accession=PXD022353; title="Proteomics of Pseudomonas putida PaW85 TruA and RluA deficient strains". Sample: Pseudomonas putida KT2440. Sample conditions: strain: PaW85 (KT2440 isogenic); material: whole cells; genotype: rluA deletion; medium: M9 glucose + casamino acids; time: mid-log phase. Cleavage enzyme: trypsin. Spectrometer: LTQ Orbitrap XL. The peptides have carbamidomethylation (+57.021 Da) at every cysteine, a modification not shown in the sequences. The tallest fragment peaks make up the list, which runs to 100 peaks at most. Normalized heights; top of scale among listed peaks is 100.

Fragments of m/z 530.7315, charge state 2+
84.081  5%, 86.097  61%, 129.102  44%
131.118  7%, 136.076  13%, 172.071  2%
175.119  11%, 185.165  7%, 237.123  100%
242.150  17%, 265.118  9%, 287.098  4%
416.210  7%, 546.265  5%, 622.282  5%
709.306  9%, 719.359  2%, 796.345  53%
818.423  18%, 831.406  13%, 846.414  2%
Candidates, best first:
1) TYSSGMQMR (secure, 99%)
Modifications: none
Elemental formula: C42H69N13O15S2
Mass error: +0.7 ppm
Share of listed intensity explained: 52%
Bond coverage: 4 of 8
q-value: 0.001
Protein match: Lipopolysaccharide ABC export system, ATP-binding protein (PP_1779, Q88LZ7)
Order taken from the database: T1-Y2, G5-M8
What each peak is:
y1 175.12
y5 622.28
y6 709.31
y7 796.35
b2 265.12
y3-H2O 416.21
a2 237.12
imm(Y) 136.08